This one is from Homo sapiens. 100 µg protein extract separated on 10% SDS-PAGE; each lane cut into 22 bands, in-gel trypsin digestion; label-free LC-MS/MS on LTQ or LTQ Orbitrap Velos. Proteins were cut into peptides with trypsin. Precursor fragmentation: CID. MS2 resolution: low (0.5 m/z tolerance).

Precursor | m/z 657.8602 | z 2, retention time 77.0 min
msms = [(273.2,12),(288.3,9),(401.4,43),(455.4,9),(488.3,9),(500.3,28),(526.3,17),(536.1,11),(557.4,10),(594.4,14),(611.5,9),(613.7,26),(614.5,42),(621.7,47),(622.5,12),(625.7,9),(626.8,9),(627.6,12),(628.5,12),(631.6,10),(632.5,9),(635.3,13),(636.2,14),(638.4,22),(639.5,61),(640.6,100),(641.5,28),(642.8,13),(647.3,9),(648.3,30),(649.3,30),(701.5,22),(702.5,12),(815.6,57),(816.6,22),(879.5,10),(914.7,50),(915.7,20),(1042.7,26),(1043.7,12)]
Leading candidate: [Carbamidomethyl]-TNQVNSGGVLLR
ID confidence: possible
Lower-ranked matches: none
Peak identities: b_2 = 273.2; y_2 = 288.3; y_3 = 401.4; b_4 = 500.3; y_5 = 557.4; y_6 = 614.5; y_7 = 701.5; y_7+i = 702.5; y_8 = 815.6; y_8+i = 816.6; y_9 = 914.7; y_9+i = 915.7; y_10 = 1042.7; y_10+i = 1043.7